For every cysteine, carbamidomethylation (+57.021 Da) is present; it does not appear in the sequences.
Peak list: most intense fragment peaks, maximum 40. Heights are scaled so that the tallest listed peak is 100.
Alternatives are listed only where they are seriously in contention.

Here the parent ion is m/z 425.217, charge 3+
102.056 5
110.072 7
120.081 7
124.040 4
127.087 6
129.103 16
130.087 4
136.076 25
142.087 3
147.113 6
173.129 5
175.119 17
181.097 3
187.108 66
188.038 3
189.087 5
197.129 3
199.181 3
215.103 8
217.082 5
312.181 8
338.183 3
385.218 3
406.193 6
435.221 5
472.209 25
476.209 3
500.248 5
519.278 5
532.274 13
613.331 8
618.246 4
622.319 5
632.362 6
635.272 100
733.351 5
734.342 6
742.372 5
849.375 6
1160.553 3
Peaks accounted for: 102.06: immonium E; 129.10: y1-H2O; 130.09: y1-NH3; 147.11: y1; 385.22: b3; 435.22: y4; 532.27: y5; 613.33: b5; 742.37: b6; 1160.55: y10
Putative IDs:
* LDRLDEPSSNK: good
Chemical formula: C52H88N16O21
Calculated monoisotopic mass: 1272.6310 Da
Matched intensity: 16%
Order not shown by the fragments: D2-R3, L4-D5, S8-N10

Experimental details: The biological source of the sample is Enterobacter cloacae. Recorded for this sample: strain: ATCC 23355; material: cell lysate; extract: streptavidin enrichment of click-labelled proteins. The protein sample was treated with trypsin for digestion. Measurements were performed with Q Exactive Plus as the instrument. Charge deconvolution was applied to those fragments whose charge was readable.